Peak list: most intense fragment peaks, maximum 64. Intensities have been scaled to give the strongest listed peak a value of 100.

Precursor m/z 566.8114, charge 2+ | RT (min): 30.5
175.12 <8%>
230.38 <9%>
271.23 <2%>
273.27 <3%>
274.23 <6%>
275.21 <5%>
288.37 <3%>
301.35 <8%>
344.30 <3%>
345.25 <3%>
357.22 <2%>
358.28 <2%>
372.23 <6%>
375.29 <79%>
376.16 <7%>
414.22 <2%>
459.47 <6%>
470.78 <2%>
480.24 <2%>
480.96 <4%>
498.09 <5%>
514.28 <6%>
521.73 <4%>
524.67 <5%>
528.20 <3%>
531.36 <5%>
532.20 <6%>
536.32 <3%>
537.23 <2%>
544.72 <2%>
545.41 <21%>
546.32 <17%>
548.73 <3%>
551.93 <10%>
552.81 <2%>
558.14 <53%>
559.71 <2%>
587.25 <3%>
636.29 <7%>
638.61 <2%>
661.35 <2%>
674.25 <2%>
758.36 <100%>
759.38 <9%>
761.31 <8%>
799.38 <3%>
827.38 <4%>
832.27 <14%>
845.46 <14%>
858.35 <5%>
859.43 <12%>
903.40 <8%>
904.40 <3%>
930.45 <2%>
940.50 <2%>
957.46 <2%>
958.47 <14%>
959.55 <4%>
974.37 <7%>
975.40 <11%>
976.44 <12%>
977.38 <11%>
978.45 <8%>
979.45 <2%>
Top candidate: [+229.1629]-AASSPDSLR (almost certain, 99%)
Elemental formula: C44[13C]4H82N13[15N]O17
Source protein: Plexin-A3 (Plxna3, P70208)
Measured neutral mass: 1131.608 Da
Order not fixed by the main ion series: P5-D6
Ions assigned: 175.12 y1, 375.29 y3, 587.25 y5, 761.31 y7, 832.27 y8, 301.35 b1, 372.23 b2, 546.32 b4, 758.36 b6, 845.46 b7, 958.47 b8, 271.23 y2-NH3, 357.22 y3-H2O, 358.28 y3-NH3, 827.38 b7-H2O, 940.50 b8-H2O, 273.27 a1, 344.30 a2, 558.14 precursor-H2O++, 376.16 y3 isotope, 759.38 b6 isotope, 959.55 b8 isotope

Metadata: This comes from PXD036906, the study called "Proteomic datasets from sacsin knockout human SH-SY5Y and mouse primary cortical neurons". Species: Mus musculus. Proteolysis was carried out with trypsin. Peptides were fragmented with CID. Fragment m/z values are accurate only to about 0.5.